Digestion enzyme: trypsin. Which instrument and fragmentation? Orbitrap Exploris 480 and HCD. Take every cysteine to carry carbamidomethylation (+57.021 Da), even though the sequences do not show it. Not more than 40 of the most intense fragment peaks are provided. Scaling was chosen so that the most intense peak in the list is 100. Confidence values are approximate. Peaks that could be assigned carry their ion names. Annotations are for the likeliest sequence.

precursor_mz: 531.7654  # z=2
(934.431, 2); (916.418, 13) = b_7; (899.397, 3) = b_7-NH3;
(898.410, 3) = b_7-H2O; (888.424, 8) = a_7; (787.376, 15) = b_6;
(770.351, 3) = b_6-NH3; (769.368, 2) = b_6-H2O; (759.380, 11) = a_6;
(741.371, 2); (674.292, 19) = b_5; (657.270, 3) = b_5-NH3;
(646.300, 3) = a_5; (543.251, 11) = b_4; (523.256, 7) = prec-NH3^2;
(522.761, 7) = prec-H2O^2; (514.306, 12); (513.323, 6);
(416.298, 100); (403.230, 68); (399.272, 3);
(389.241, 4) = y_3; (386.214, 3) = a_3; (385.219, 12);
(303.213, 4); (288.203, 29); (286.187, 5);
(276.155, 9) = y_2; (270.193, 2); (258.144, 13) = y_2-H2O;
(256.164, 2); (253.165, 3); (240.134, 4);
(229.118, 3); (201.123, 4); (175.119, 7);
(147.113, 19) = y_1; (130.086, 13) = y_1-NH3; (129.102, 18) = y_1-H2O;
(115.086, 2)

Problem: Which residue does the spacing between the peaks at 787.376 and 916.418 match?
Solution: Here the gap is 129.042, a match for glutamate (E) with its residue mass of 129.043.

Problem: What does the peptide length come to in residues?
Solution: Number of residues: 8.

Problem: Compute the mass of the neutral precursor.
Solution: Neutral mass = 2 × (m/z − 1.00728) = 1061.516 Da.

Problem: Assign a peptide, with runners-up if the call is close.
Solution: QREEMLEK - 99%

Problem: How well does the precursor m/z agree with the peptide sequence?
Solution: Expected m/z 531.7660; deviation -1.2 ppm.

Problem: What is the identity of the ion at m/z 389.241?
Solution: Ion: y_3. m/z: 389.241. Corresponds to the last 3 residues (LEK), charge 1+.